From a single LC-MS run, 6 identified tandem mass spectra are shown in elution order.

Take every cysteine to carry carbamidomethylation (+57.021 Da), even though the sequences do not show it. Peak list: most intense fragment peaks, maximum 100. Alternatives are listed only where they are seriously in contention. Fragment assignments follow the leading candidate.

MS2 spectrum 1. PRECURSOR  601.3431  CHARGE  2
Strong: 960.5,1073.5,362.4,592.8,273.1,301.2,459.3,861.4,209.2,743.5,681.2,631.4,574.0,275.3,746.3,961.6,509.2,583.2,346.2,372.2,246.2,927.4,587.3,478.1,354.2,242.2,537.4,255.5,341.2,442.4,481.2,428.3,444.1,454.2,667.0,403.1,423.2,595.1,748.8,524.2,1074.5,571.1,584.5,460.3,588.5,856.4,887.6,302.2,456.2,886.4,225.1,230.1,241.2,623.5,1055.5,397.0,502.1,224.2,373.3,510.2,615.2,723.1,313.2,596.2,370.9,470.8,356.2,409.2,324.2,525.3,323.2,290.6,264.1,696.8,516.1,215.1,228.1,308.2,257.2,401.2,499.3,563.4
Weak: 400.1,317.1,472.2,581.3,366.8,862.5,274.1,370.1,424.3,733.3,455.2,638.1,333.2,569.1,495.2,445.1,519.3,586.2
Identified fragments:
y2 275.3
y3 346.2
y4 459.3
y6 631.4
y7 746.3
y8 861.4
y9 960.5
y10 1073.5
b2 242.2
b3 341.2
b4 456.2
b7 743.5
b7^2 372.2
b8 856.4
b9 927.4
b10 1055.5
y2-H2O 257.2
b2-H2O 224.2
b2-NH3 225.1
b3-H2O 323.2
b3-NH3 324.2
a3 313.2
a4 428.3
y4 iso1 460.3
y8 iso1 862.5
y9 iso1 961.6
y10 iso1 1074.5
Plausible peptides:
- KLVDDGDIAKK (confidence 0.99)
Modified residues: none
Molecular formula: C52H92N14O18
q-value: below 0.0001
Protein: Putative ABC transporter substrate-binding lipoprotein YvgL (yvgL, O32208)
Species: Bacillus subtilis
Observed mass: 1200.672 Da

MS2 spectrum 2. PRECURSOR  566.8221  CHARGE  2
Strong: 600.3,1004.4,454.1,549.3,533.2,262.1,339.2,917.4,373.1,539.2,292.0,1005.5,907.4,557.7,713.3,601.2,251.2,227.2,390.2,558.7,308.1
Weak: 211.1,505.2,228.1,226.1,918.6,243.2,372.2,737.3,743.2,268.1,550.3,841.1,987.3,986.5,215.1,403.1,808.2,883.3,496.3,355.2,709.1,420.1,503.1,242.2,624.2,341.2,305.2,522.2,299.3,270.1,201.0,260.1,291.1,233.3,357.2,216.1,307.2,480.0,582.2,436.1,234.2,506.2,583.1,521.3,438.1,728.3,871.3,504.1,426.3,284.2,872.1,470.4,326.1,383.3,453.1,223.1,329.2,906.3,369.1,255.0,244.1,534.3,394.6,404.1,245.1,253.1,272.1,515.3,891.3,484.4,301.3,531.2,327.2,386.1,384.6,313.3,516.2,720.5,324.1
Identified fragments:
y2 262.1
y3 390.2
y5 600.3
y6 713.3
y6^2 357.2
y8 917.4
y9 1004.4
b4 420.1
b5 533.2
b9 986.5
y3-NH3 373.1
y5-H2O 582.2
b3-H2O 255.0
b4-NH3 403.1
b5-H2O 515.3
y4 or y9^2 503.1
parent-H2O^2 557.7
b5 iso1 534.3
y5 iso1 601.2
y8 iso1 918.6
y9 iso1 1005.5
Plausible peptides:
- KSGFLPLQDK (confidence 0.99)
Modified residues: none
Molecular formula: C52H85N13O15
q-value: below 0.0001
Protein: Polyketide synthase PksL (pksL, Q05470)
Species: Bacillus subtilis
Observed mass: 1131.630 Da

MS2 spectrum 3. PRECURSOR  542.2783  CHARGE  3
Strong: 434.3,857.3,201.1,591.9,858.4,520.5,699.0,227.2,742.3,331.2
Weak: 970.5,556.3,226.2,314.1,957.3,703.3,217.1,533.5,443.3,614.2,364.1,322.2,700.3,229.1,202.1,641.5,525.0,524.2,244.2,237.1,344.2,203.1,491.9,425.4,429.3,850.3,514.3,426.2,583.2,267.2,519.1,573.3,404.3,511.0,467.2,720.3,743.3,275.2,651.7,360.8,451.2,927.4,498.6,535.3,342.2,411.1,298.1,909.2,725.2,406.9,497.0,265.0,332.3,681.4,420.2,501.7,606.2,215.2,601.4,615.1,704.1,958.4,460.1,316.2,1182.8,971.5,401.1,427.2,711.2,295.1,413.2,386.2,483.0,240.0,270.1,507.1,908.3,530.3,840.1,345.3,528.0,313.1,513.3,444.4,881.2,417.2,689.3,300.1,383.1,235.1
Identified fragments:
y2 275.2
y3 404.3
y5 681.4
y7 957.3
y9^2 591.9
y10^2 641.5
y11^2 699.0
b2 229.1
b3 344.2
b4 443.3
a2 201.1
a3 316.2
b4 iso1 444.4
y7 iso1 958.4
Plausible peptides:
- DIDVPKFEYNEKK (confidence 0.98)
Modified residues: none
Molecular formula: C74H113N17O24
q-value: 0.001
Protein: Oligopeptide-binding protein AppA (appA, P42061)
Species: Bacillus subtilis
Observed mass: 1623.813 Da

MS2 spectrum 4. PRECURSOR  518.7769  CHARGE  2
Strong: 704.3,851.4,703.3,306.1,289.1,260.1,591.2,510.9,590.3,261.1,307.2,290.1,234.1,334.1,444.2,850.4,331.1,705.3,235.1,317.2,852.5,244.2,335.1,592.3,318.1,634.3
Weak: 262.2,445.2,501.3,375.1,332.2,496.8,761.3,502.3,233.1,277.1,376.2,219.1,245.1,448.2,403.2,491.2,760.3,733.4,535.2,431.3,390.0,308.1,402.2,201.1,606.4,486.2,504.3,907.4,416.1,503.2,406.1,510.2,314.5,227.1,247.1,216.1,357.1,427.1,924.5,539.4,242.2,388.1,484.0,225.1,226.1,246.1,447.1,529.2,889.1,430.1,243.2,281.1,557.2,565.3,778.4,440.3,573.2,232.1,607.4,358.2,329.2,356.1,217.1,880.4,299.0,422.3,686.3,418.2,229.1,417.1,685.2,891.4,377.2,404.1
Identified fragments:
y2 260.1
y3 375.1
y5 590.3
y6 703.3
y7 850.4
b2 334.1
y2-H2O 242.2
y3-H2O 357.1
y4-NH3 486.2
y5-NH3 573.2
y6-NH3 686.3
b6-NH3 760.3
a2 306.1
a5 634.3
Plausible peptides:
- WFLSQDIK (confidence 0.99)
Modified residues: none
Molecular formula: C50H73N11O13
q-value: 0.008
Protein: Plipastatin synthase subunit D (ppsD, P94459)
Species: Bacillus subtilis
Observed mass: 1035.539 Da

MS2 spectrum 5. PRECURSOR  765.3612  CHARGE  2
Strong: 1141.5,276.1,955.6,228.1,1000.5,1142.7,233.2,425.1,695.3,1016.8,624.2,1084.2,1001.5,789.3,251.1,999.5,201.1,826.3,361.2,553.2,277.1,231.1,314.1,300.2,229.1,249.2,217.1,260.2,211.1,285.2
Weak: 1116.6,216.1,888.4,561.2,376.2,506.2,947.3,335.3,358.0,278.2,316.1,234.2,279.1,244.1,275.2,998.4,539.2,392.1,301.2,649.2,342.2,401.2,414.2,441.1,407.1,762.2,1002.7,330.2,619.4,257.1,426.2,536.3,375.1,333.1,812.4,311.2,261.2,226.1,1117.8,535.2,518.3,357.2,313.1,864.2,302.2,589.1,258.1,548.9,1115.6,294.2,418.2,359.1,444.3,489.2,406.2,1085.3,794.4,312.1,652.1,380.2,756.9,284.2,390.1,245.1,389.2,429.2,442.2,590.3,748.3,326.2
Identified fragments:
y3 425.1
y4 553.2
y5 624.2
y6 695.3
y7 826.3
y8 955.6
y10 1141.5
b3 276.1
b4 389.2
y4-H2O 535.2
a4 361.2
y3 iso1 426.2
y10 iso1 1142.7
Plausible peptides:
- AGFIGEEMAAQFMK (confidence 0.99)
Modified residues: none
Molecular formula: C68H104N16O20S2
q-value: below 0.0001
Protein: Zinc-transporting ATPase (zosA, O31688)
Species: Bacillus subtilis
Observed mass: 1528.708 Da

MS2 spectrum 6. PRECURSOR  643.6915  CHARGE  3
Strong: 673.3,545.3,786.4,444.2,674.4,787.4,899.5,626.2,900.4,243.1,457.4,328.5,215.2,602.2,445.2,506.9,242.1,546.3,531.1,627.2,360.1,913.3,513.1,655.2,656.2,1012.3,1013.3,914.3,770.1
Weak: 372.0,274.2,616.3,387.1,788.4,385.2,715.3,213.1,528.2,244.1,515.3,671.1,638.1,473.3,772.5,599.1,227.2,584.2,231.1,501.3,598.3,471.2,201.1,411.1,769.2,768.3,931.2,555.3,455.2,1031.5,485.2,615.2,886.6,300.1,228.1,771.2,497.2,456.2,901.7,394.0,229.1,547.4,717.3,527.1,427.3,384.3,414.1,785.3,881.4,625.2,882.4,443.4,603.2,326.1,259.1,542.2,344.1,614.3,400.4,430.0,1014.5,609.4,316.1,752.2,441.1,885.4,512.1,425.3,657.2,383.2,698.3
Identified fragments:
y2 274.2
y4 444.2
y5 545.3
y6 673.3
y7 786.4
y8 899.5
b2 243.1
b3 344.1
b4 473.3
b5 602.2
b6 715.3
b3-H2O 326.1
b5-H2O 584.2
b6-NH3 698.3
a3 316.1
y5 iso1 546.3
b5 iso1 603.2
y6 iso1 674.4
y8 iso1 900.4
Plausible peptides:
- IETEEIESVLLQTGLVR (confidence 0.99)
Modified residues: none
Molecular formula: C84H145N21O30
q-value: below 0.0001
Protein: Plipastatin synthase subunit A (ppsA, P39845)
Species: Bacillus subtilis
Observed mass: 1928.053 Da

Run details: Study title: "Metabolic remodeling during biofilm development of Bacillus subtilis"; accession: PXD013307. The sample originates from Bacillus subtilis subsp. subtilis NCIB 3610 = ATCC 6051 = DSM 10. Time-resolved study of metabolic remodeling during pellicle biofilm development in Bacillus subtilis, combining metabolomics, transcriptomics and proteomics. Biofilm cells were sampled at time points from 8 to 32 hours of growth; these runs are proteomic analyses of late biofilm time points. Peptides were produced with trypsin as the protease. How were the ions fragmented? By HCD. Fragment tolerance: 0.5 m/z.